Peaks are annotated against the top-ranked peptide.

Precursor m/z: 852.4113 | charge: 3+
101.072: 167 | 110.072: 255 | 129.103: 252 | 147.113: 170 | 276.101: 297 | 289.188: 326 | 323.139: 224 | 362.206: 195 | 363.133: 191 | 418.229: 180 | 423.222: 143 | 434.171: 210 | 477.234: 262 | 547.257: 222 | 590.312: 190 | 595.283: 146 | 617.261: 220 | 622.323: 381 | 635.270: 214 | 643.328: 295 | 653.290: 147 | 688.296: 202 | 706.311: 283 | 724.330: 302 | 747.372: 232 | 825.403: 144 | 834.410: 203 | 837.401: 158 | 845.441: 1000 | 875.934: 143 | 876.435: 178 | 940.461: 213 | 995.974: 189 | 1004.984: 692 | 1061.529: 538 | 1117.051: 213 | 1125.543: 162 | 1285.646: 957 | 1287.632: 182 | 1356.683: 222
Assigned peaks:
mz,ion
147.113,y1 +K
362.206,y3 +QS
477.234,y4 +D
590.312,y5 +L
845.441,y8 +PSA
423.222,y8^2+
1285.646,y13
643.328,y13^2+
1356.683,y14 +A
747.372,y15^2+ +H
825.403,y17^2+ +GV
875.934,y18^2+ +T
940.461,y19^2+ +E
1004.984,y20^2+ +E
1061.529,y21^2+ +L
1125.543,y22^2+ +Q
434.171,b4
547.257,b5 +L
129.103,y1-H2O
995.974,y20-H2O^2+
1117.051,y22-NH3^2+
276.101,int. M[+15.9949]Q
363.133,int. SM[+15.9949]Q
101.072,Imm-Q
110.072,Imm-H
876.435,y18^2+ iso1
Match: ASM[+15.9949]QLEETGVHAPGASQPSALDQSK
Estimated probability: 99%
Molecular formula: C105H171N31O41S; Precursor error: +5.9 ppm; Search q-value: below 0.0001; Neutral mass: 2554.212 Da; Order not fixed by the main ion series: A1-M3, G9-V10, P13-Q17, P18-A20, Q23-S24

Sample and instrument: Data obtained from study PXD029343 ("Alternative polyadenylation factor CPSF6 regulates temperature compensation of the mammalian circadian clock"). The sample was prepared from Homo sapiens. Cells lysed in 4% SDS, reduced/alkylated, acetone-precipitated, LysC/trypsin digested, SDB-RPS StageTip cleanup; 120-min gradient on 50-cm C18 column, nanoLC 1200 coupled to Q Exactive HF-X, data-dependent top-15, label-free quantification. Recorded for this sample: strain: U-2 OS; material: cells. The digesting enzyme was trypsin. How were the ions fragmented? By HCD.